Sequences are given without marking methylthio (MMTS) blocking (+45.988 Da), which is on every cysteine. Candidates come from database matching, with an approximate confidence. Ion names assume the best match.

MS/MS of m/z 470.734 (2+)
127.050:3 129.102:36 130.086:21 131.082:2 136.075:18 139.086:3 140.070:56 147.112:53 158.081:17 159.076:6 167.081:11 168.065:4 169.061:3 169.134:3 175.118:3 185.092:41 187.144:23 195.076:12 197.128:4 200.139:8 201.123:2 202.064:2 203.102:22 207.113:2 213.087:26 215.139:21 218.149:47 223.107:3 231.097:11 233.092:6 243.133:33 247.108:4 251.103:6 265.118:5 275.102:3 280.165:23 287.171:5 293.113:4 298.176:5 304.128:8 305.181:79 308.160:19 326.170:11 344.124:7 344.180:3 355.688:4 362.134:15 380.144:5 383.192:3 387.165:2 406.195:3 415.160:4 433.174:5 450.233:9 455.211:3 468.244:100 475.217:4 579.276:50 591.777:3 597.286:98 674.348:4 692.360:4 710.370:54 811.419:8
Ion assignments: 129.102 [y(1)-H2O], 130.086 [y(1)-NH3], 131.082 [int SA-CO], 136.075 [immonium Y], 147.112 [y(1)], 159.076 [int SA], 187.144 [int TL-CO], 197.128 [int TL-H2O], 200.139 [y(2)-H2O], 201.123 [y(2)-NH3], 203.102 [a(2)], 213.087 [b(2)-H2O], 215.139 [int TL], 218.149 [y(2)], 223.107 [int YS-CO], 231.097 [b(2)], 233.092 [int YS-H2O], 243.133 [int LE], 251.103 [int YS], 265.118 [int EY-CO], 275.102 [int EY-H2O], 287.171 [y(3)-H2O], 293.113 [int EY], 305.181 [y(3)], 326.170 [b(3)-H2O], 344.180 [b(3)], 355.688 [y(6)(2+)], 362.134 [int EYS-H2O], 380.144 [int EYS], 406.195 [int LEY], 450.233 [y(4)-H2O], 455.211 [b(4)-H2O], 468.244 [y(4)], 579.276 [y(5)-H2O], 597.286 [y(5)], 692.360 [y(6)-H2O], 710.370 [y(6)], 811.419 [y(7)]
Best candidate: ETLEYSAK (prob. 99%)
Mods: none
Chemical formula: C41H65N9O16
Matched intensity: 77%
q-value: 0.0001
Measured neutral mass: 939.453 Da

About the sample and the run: The origin of the sample is Marchantia polymorpha. enzyme=trypsin. Recorded with HCD fragmentation (instrument: Orbitrap Exploris 480).